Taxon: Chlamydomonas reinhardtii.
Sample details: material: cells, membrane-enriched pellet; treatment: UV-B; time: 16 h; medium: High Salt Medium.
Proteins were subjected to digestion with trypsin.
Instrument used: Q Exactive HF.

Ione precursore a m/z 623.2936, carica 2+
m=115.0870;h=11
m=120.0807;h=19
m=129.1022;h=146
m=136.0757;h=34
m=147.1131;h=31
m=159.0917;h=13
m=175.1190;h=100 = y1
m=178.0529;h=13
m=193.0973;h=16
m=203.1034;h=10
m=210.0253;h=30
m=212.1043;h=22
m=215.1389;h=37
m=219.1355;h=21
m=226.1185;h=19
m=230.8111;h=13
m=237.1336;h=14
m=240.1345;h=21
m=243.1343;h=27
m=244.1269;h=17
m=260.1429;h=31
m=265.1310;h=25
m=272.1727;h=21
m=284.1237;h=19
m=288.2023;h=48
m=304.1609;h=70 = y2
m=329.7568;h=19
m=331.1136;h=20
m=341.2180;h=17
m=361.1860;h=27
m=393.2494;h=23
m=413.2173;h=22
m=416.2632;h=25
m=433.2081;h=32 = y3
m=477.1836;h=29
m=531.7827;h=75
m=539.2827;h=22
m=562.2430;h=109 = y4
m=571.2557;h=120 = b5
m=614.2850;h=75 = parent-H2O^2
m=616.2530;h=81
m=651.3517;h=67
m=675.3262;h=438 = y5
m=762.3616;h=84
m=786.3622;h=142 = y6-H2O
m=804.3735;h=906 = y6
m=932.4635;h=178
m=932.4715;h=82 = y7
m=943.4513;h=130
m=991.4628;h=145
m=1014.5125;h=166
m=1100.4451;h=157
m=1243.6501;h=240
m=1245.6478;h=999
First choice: (-17.03)-QAMKELEEER
Estimated probability: 99%
Molecular formula: C51H84N14O20S; Intensity explained: 39%; Protein match: SAM-dependent MTase RsmB/NOP-type domain-containing protein (CHLRE_06g273413v5, A0A2K3DNJ8); Protein positions: 791-800; Order not fixed by the main ion series: Q1-M3